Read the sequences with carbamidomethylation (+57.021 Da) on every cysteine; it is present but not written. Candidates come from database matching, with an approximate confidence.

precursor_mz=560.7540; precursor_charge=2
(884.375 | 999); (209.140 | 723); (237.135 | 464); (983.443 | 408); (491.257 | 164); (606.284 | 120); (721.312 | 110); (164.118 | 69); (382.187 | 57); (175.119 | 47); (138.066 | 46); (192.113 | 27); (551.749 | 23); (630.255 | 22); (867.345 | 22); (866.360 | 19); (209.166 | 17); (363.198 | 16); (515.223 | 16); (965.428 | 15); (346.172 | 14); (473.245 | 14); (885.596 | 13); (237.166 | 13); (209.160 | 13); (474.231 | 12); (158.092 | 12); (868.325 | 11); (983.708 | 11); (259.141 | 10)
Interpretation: HVYDDQSTR (99%)
Mods: none | Monoisotopic mass: 1119.4945 Da | Error: -0.9 ppm | From protein: Uncharacterized protein (RvY_05556-1, A0A1D1UW02) | Location: 142-150 | Precursor neutral mass: 1119.493 Da
Peak identities: [(158.092, "y1-17"), (175.119, "y1"), (209.140, "a2"), (237.135, "b2"), (259.141, "y2-17"), (346.172, "y3-17"), (363.198, "y3"), (382.187, "b3-18"), (473.245, "y4-18"), (474.231, "y4-17"), (491.257, "y4"), (515.223, "b4"), (551.749, "precursor-18(2+)"), (606.284, "y5"), (630.255, "b5"), (721.312, "y6"), (866.360, "y7-18"), (867.345, "y7-17"), (884.375, "y7"), (965.428, "y8-18"), (983.443, "y8")]

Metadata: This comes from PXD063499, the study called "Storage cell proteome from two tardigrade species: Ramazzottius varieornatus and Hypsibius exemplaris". The study's record names Ramazzottius varieornatus and Hypsibius exemplaris. The sample: material: storage cells; treatment: starved 48 h. The enzyme used for digestion was trypsin. The peptide ions were fragmented by HCD; the mass spectrometer was Orbitrap Exploris 480.